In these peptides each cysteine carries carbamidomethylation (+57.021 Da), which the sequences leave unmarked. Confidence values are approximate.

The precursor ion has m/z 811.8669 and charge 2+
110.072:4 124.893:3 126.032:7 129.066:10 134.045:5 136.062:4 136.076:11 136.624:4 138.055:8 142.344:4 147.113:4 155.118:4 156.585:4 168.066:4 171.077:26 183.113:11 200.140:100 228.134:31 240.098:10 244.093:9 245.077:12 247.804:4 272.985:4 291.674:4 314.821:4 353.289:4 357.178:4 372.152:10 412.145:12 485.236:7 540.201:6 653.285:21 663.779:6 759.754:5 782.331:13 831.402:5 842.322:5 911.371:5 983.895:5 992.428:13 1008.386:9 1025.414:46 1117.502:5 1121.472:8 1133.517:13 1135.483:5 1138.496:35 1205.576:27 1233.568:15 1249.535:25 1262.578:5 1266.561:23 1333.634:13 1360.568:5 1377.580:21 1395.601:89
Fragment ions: y10 1138.496; b2 244.093; b4 372.152; b5 485.236; b11 1121.472; b13 1377.580; y11-H2O 1233.568
Peptide: QDGALAT[+79.9663]QANAQQAR
Posterior probability: 90%
Other possibilities: -
Monoisotopic mass: 1621.7210 Da
Explained intensity: 14%
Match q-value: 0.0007
Protein: G-protein coupled receptors family 1 profile domain-containing protein (A0A913Y366)
Location: 211-225
Organism: Exaiptasia diaphana
Residues the ladder does not order: Q1-D2, G3-A4, A6-A11, A14-R15

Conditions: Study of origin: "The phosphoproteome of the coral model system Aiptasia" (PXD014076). Sample from Exaiptasia diaphana. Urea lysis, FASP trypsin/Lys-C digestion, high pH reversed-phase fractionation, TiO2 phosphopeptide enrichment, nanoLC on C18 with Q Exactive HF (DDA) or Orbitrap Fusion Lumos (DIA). Experimental condition: material: whole anemones; extract: TiO2 phosphopeptide enrichment after high pH fractionation. enzyme=trypsin. Where isotope peaks gave a fragment's charge, it was converted to its singly charged m/z.